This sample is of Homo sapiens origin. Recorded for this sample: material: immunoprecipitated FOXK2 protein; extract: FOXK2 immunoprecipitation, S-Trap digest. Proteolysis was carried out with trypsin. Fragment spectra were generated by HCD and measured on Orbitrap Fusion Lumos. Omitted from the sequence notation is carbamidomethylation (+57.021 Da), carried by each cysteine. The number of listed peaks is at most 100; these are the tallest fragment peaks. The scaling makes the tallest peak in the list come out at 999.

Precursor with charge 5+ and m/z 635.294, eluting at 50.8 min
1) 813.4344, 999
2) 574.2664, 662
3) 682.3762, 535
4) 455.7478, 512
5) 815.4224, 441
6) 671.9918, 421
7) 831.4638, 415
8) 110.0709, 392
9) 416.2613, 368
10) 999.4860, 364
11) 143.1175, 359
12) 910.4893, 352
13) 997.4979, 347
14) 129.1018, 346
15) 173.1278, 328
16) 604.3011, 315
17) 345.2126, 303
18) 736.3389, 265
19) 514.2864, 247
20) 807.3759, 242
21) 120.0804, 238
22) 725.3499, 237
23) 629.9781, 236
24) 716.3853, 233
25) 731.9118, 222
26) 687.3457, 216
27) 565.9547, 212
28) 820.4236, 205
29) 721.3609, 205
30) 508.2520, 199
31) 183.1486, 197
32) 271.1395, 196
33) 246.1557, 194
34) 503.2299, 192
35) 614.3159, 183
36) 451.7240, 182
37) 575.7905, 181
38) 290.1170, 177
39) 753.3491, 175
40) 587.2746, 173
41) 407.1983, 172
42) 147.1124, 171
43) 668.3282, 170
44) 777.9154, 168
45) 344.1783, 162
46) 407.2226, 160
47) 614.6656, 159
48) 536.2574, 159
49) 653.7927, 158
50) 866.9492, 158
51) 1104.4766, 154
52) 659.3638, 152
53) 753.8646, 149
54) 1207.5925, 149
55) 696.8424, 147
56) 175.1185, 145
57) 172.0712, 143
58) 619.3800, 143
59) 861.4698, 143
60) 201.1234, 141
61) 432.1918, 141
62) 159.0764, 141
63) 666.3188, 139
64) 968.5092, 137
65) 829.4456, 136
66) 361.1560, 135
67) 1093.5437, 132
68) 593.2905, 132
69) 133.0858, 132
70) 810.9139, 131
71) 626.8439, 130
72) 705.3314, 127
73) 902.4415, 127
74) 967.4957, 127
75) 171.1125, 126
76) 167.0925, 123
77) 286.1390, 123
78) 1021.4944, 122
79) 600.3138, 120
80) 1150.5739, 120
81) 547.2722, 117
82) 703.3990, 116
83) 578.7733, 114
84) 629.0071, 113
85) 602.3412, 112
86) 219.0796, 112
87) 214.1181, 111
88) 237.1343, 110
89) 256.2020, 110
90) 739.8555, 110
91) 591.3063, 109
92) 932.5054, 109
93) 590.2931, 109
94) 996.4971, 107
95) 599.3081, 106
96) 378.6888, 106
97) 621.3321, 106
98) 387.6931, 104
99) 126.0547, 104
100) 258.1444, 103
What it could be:
  M[Oxidation]AAAAAALSGAGTPPAGGGAGGGGAGGGGS[Phospho]PPGGWAVAR at M+1	confident, 99%
Modifications: oxidation on M1 and phosphorylation on S30
Elemental formula: C129H204N43O47PS
Intensity explained: 34%
Source protein: Forkhead box protein K2 (FOXK2, Q01167)
Species: Homo sapiens
Observed mass: 3171.434 Da (M+1 peak)
Order not fixed by the main ion series: M1-A2, S9-A11, G12-S30, A36-V37
Ions assigned:
mz,ion
172.0712,int(GGG)
175.1185,y(1)
214.1181,int(AAA)
219.0796,b(2)
246.1557,y(2)
258.1444,int(LSG)
290.1170,b(3)
361.1560,b(4)
407.2226,y(8) 2+
416.2613,y(4)
432.1918,b(5)
455.7478,y(9) 2+
503.2299,b(6)
574.2664,b(7)
575.7905,y(13)-H3PO4 2+
602.3412,y(5)
604.3011,y(14)-H3PO4 2+
659.3638,y(6)
668.3282,y(16)-H3PO4 2+
687.3457,b(8)
696.8424,y(17)-H3PO4 2+
716.3853,y(7)
725.3499,y(18)-H3PO4 2+
753.8646,y(19)-H3PO4 2+
813.4344,y(8)
902.4415,b(11)
910.4893,y(9)
1093.5437,y(12)-H3PO4
1150.5739,y(13)-H3PO4
1207.5925,y(14)-H3PO4